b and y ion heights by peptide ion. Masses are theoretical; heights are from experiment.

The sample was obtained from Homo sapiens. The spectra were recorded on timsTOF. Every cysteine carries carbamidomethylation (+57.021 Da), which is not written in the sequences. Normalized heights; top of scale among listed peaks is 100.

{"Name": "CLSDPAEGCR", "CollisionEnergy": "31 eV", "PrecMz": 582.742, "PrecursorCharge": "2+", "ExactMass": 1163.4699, "mz_array": [274.122, 335.150, 361.154, 392.171, 476.181, 521.214, 592.251, 689.304, 773.313, 804.331, 891.362, 1004.447], "intensity_array": [30, 32, 28, 23, 43, 34, 55, 83, 16, 32, 100, 21], "ion": ["b2", "y2", "b3", "y3", "b4", "y4", "y5", "y6", "b7", "y7", "y8", "y9"]}

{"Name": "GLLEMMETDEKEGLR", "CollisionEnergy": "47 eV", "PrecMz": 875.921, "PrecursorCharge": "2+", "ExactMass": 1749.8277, "mz_array": [284.197, 345.224, 413.239, 474.267, 544.280, 602.362, 731.405, 804.363, 846.432, 947.479, 1076.522, 1207.562, 1338.603], "intensity_array": [26, 8, 44, 65, 47, 61, 99, 100, 21, 34, 64, 69, 23], "ion": ["b3", "y3", "b4", "y4", "b5", "y5", "y6", "b7", "y7", "y8", "y9", "y10", "y11"]}

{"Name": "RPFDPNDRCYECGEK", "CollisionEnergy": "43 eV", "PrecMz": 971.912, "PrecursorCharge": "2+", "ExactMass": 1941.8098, "mz_array": [254.161, 516.257, 622.250, 1101.445, 1427.568], "intensity_array": [49, 100, 84, 57, 31], "ion": ["b2", "b4", "y5", "y8", "y11"]}

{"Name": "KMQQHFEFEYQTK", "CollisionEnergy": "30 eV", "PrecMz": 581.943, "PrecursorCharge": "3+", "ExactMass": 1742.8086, "mz_array": [248.160, 376.219, 388.201, 465.219, 516.260, 539.282, 603.274, 614.785, 653.319, 668.325, 684.806, 742.844, 808.364, 815.393, 929.430, 944.436, 1076.498, 1091.504], "intensity_array": [44, 88, 100, 60, 89, 68, 81, 33, 82, 91, 78, 58, 81, 74, 33, 19, 9, 48], "ion": ["y2", "y3", "b3", "b7(2+)", "b4", "y4", "b9(2+)", "y9(2+)", "b5", "y5", "b10(2+)", "y11(2+)", "y12(2+)", "y6", "b7", "y7", "b8", "y8"]}

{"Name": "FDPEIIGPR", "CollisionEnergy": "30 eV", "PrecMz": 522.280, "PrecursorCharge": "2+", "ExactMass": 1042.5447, "mz_array": [329.193, 442.277, 555.361, 684.404, 781.457], "intensity_array": [92, 67, 70, 100, 50], "ion": ["y3", "y4", "y5", "y6", "y7"]}

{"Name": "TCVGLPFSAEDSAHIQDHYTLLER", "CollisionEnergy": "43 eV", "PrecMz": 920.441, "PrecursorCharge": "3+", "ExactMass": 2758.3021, "mz_array": [262.086, 418.175, 531.260, 748.386, 931.500, 983.442, 992.972, 1115.032, 1115.497, 1172.039, 1200.085, 1287.669, 1585.732], "intensity_array": [45, 56, 58, 100, 42, 30, 54, 94, 9, 42, 56, 47, 28], "ion": ["b2", "b4", "b5", "y12(2+)", "y7", "b18(2+)", "y17(2+)", "y19(2+)", "b20(2+)", "b21(2+)", "y21(2+)", "y10", "b15"]}

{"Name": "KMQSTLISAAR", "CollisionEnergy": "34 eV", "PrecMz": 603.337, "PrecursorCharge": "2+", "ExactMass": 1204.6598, "mz_array": [260.143, 317.193, 404.225, 517.309, 630.393, 731.441, 818.473, 946.532, 1077.572], "intensity_array": [28, 33, 37, 27, 60, 37, 100, 89, 62], "ion": ["b2", "y3", "y4", "y5", "y6", "y7", "y8", "y9", "y10"]}

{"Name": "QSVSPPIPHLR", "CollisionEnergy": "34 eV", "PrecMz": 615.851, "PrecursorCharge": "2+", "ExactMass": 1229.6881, "mz_array": [288.203, 315.166, 402.198, 499.251, 522.315, 596.304, 635.399, 732.452, 829.504, 916.536, 943.500, 1015.605], "intensity_array": [100, 79, 25, 53, 97, 77, 23, 31, 29, 44, 89, 50], "ion": ["y2", "b3", "b4", "b5", "y4", "b6", "y5", "y6", "y7", "y8", "b9", "y9"]}

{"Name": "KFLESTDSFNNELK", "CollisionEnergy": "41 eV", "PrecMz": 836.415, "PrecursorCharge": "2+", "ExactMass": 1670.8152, "mz_array": [389.255, 518.297, 605.329, 617.325, 706.377, 764.394, 821.404, 851.426, 908.436, 966.453, 1055.504, 1067.500, 1154.532, 1169.547, 1283.575, 1283.590, 1543.728], "intensity_array": [45, 47, 67, 26, 64, 86, 62, 45, 56, 62, 31, 66, 26, 100, 30, 9, 27], "ion": ["b3", "b4", "b5", "y5", "b6", "y6", "b7", "y7", "b8", "y8", "b9", "y9", "y10", "b10", "y11", "b11", "y13"]}

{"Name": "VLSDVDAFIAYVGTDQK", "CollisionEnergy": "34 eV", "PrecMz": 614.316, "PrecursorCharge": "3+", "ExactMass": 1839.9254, "mz_array": [275.171, 390.198, 548.267, 647.336, 700.351, 810.399, 881.436, 1031.541], "intensity_array": [72, 70, 64, 97, 100, 32, 46, 14], "ion": ["y2", "y3", "y5", "y6", "b7", "y7", "y8", "b10"]}

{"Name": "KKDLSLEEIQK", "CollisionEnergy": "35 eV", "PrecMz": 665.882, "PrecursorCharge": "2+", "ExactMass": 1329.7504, "mz_array": [257.197, 275.171, 372.224, 388.255, 485.308, 517.298, 572.340, 646.341, 685.424, 814.467, 846.457, 943.509, 959.541, 1056.594, 1074.568, 1202.663], "intensity_array": [100, 60, 10, 56, 66, 52, 74, 30, 70, 33, 59, 44, 44, 12, 64, 53], "ion": ["b2", "y2", "b3", "y3", "b4", "y4", "b5", "y5", "b6", "b7", "y7", "b8", "y8", "b9", "y9", "y10"]}

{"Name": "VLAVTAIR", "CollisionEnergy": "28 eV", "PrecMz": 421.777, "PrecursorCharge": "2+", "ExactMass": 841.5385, "mz_array": [284.197, 288.203, 359.240, 460.288, 559.356, 630.393, 743.477], "intensity_array": [18, 12, 18, 33, 50, 100, 30], "ion": ["b3", "y2", "y3", "y4", "y5", "y6", "y7"]}

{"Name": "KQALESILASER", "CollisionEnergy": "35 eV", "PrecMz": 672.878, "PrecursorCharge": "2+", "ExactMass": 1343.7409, "mz_array": [391.194, 441.282, 462.231, 575.315, 657.357, 688.399, 770.441, 775.431, 883.525, 904.473, 1017.557, 1088.595], "intensity_array": [100, 70, 74, 43, 22, 38, 45, 58, 7, 24, 70, 29], "ion": ["y3", "b4", "y4", "y5", "b6", "y6", "b7", "y7", "b8", "y8", "y9", "y10"]}